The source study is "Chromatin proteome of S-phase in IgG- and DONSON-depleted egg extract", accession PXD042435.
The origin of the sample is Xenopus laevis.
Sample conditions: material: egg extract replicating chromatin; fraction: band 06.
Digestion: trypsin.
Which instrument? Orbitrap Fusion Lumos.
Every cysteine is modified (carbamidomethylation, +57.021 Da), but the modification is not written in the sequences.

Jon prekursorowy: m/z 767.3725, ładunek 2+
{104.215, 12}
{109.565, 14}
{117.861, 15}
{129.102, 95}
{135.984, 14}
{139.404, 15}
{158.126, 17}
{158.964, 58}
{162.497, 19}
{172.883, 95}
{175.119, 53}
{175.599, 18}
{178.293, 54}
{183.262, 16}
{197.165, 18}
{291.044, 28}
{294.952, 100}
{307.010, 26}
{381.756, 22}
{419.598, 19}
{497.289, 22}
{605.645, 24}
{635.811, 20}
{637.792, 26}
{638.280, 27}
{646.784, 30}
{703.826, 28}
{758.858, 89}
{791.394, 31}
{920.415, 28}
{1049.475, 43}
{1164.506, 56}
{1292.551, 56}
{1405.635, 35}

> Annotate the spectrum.
175.119 is y1 | 791.394 is y6 | 920.415 is y7 | 1049.475 is y8 | 1164.506 is y9 | 1292.551 is y10 | 646.784 is y10²⁺ | 1405.635 is y11 | 638.280 is y10-NH3²⁺ | 758.858 is p-NH3²⁺

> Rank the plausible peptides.
KLQDEEEEETKR, probability 0.99

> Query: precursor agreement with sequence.
The computed m/z is 767.3732; the error is therefore -0.9 ppm.

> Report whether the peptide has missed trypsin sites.
The count is 2, after K1 and K11.